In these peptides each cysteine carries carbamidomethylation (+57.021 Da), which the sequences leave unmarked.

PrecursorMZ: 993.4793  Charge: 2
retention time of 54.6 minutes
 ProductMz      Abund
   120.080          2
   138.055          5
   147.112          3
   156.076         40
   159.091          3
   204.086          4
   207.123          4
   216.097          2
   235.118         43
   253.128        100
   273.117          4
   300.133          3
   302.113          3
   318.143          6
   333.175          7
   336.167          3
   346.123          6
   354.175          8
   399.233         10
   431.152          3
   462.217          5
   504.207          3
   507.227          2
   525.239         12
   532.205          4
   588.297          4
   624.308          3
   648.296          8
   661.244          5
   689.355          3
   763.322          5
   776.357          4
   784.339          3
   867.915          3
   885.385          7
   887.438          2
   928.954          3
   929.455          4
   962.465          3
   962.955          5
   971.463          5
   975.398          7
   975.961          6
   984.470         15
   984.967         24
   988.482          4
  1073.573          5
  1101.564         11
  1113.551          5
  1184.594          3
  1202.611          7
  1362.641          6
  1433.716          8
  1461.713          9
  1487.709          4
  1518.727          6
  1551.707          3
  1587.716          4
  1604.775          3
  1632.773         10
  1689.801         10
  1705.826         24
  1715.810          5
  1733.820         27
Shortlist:
1. EIRPGGNYTITCVGNTPH - secure, 99%
Modifications: only the fixed ones; Formula: C84H132N26O28S; Intensity explained: 76%; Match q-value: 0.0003; Source protein: Titin (Ttn, A2ASS6); Residues: 7198-7215; Measured neutral mass: 1984.944 Da
Fragment matches:
156.08  y1+
216.10  int NT
235.12  y2-H2O+
253.13  y2+
273.12  int GNT
336.17  y3-H2O+
354.18  y3+
399.23  b3+
507.23  y5-H2O+
525.24  y5+
624.31  y6+
784.34  y7+
885.39  y8+
887.44  b8+
928.95  y17++
929.46  y17++ iso1
971.46  b9-NH3+
984.47  precursor-H2O++
984.97  precursor-NH3++
988.48  b9+
1073.57  a10+
1101.56  b10+
1184.59  b11-H2O+
1202.61  b11+
1362.64  b12+
1433.72  a13+
1461.71  b13+
1518.73  b14+
1587.72  y15+
1604.78  a15+
1632.77  b15+
1705.83  a16+
1715.81  b16-H2O+
1733.82  b16+

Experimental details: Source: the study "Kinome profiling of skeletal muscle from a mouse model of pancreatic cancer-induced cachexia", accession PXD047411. The analysed material came from Mus musculus. Proteolysis: trypsin. The peptide ions were fragmented by HCD; the mass spectrometer was Q Exactive HF.